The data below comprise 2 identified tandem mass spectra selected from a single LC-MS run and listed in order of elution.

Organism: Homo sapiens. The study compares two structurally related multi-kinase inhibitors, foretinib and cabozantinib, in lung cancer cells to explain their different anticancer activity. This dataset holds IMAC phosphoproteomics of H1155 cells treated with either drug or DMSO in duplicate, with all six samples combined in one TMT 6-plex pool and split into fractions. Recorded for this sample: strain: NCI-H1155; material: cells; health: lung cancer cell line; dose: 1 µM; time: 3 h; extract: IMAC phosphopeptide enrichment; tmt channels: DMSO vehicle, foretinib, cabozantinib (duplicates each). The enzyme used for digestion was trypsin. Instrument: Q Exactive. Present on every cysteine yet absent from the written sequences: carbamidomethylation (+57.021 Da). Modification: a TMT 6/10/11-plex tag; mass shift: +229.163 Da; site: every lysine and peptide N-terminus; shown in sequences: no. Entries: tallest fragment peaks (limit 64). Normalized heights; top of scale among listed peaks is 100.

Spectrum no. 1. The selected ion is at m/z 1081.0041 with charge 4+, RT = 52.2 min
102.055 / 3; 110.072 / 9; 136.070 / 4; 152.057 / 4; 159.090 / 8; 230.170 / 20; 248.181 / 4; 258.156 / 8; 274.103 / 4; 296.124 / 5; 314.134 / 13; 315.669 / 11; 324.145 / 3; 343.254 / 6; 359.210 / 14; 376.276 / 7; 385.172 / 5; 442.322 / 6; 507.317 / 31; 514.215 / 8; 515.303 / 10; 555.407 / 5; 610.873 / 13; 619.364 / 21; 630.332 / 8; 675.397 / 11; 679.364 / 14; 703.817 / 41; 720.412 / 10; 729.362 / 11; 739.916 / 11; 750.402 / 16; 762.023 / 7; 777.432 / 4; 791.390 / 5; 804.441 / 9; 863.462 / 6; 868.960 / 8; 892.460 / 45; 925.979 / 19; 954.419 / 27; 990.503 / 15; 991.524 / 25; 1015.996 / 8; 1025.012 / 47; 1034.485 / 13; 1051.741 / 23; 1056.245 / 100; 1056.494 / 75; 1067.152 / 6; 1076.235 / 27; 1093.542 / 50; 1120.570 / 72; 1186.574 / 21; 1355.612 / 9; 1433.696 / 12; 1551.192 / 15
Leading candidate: EFITGDVEPTDAESEWHS[Phospho]ENEEEEKLAGDMK at M+2
Conf.: 95%
Calculated monoisotopic mass: 4317.9757 Da
Cleavages seen: 20 of 30
Protein match: Nucleosome assembly protein 1-like 4 (NAP1L4, Q99733)
Observed mass: 4319.987 Da (M+2 peak)
Order not fixed by the main ion series: F2-I3, P9-D11, A12-W16, H17-S18, K25-L26, G28-D29
Identified fragments: 102.055 is imm(E) | 110.072 is imm(H) | 159.090 is imm(W) | 230.170 is cleaved tag | 274.103 is internal-TGD | 296.124 is internal-PTD-H2O | 314.134 is internal-PTD | 324.145 is internal-WH | 359.210 is b_1 | 376.276 is y_1 | 385.172 is internal-PTDA | 507.317 is y_2 | 514.215 is internal-PTDAE | 610.873 is y_7++ | 619.364 is b_3 | 675.397 is y_8++ | 679.364 is y_4 | 720.412 is b_4 | 739.916 is y_9++ | 750.402 is y_5 | 762.023 is y_15+++ | 777.432 is b_5 | 804.441 is y_10++ | 868.960 is y_11++ | 892.460 is b_6 | 925.979 is y_12++ | 990.503 is y_13++ | 991.524 is b_7 | 1025.012 is y_14-H3PO4++ | 1067.152 is y_23+++ | 1076.235 is precursor-NH3++++ | 1093.542 is y_15-H3PO4++ | 1120.570 is b_8 | 1186.574 is y_16-H3PO4++ | 1433.696 is b_11

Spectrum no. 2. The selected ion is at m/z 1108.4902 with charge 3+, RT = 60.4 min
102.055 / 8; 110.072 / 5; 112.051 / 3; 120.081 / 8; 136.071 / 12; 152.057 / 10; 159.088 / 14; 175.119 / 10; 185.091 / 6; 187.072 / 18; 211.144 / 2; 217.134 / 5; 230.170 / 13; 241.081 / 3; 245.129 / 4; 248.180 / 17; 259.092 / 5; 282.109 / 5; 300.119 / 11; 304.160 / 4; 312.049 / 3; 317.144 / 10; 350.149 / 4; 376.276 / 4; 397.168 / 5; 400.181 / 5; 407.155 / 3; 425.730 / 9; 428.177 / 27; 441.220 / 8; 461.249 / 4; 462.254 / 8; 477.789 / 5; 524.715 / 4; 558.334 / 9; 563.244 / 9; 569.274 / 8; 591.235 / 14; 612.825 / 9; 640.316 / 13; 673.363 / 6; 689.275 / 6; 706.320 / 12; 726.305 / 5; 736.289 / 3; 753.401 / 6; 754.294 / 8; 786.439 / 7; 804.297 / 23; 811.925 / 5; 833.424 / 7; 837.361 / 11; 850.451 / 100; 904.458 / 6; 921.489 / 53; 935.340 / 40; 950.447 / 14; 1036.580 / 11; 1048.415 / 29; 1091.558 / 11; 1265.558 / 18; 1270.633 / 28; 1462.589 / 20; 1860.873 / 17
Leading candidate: S[Phospho]YEDMIGEEVPSDQYYWAPLAQHER at M+1
Conf.: 99%
Calculated monoisotopic mass: 3321.4529 Da
Cleavages seen: 15 of 24
Protein match: Catenin delta-1 (CTNND1, O60716)
Observed mass: 3322.449 Da (M+1 peak)
Order not fixed by the main ion series: Y2-E3, G7-V10, P11-Y15, Y16-W17
Identified fragments: 102.055 is imm(E) | 110.072 is imm(H) | 175.119 is y_1 | 185.091 is internal-PS | 187.072 is internal-GE | 211.144 is internal-PL | 230.170 is cleaved tag | 241.081 is internal-EE-H2O | 259.092 is internal-EE | 282.109 is internal-PSD-H2O | 300.119 is internal-PSD | 304.160 is y_2 | 350.149 is internal-YW | 397.168 is b_1 | 407.155 is internal-DQY | 425.730 is y_7++ | 428.177 is internal-PSDQ | 441.220 is y_3 | 461.249 is y_8++ | 462.254 is b_2-H3PO4 | 569.274 is y_4 | 640.316 is y_5 | 689.275 is b_3 | 706.320 is b_4-H3PO4 | 753.401 is y_6 | 804.297 is b_4 | 833.424 is y_7-NH3 | 837.361 is b_5-H3PO4 | 850.451 is y_7 | 904.458 is y_8-NH3 | 921.489 is y_8 | 935.340 is b_5 | 950.447 is b_6-H3PO4 | 1048.415 is b_6 | 1265.558 is b_9-H3PO4 | 1270.633 is y_10 | 1462.589 is b_10 | 1860.873 is y_15